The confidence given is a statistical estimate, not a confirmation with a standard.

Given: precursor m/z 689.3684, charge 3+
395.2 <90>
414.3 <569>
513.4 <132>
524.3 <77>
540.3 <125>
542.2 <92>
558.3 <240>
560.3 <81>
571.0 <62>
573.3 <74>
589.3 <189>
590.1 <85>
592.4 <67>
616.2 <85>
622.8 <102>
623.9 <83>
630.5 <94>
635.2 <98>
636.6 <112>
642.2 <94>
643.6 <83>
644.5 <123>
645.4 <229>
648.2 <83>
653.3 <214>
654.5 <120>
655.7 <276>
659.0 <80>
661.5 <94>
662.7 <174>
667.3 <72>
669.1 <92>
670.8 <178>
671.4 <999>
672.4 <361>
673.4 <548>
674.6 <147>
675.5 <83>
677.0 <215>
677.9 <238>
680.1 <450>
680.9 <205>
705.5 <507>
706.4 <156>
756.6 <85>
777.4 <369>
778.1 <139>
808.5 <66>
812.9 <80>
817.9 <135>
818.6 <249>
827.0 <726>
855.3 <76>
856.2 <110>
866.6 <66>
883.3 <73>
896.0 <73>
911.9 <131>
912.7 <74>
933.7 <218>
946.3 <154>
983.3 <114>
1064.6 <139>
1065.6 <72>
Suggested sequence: QAISIEQLQEGINEVPAAR - probable, 90%
PTMs: none; Formula: C88H148N26O31; Calculated monoisotopic mass: 2065.0804 Da; Error: +1.4 ppm; Matched intensity: 19%; Source protein: Indole-3-glycerol phosphate synthase (trpC, A0A173V3R1); Location: 39-57; Order not fixed by the main ion series: Q1-L8, Q9-E10, G11-I12, N13-V15, P16-R19
Peak assignments:
414.3 → y_4
513.4 → y_5 or b_5
571.0 → b_10^2
592.4 → y_11^2
642.2 → y_6 or b_6
756.6 → y_7
777.4 → y_14^2 or b_14^2
827.0 → b_15^2
883.3 → b_8

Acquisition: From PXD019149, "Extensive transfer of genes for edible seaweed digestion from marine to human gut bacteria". Source species: Bacteroides thetaiotaomicron. Sample conditions: strain: 3731. Proteins were subjected to digestion with trypsin. Note that the instrument was LTQ Orbitrap Classic. Fragment masses are of low resolution, good to about 0.5 m/z.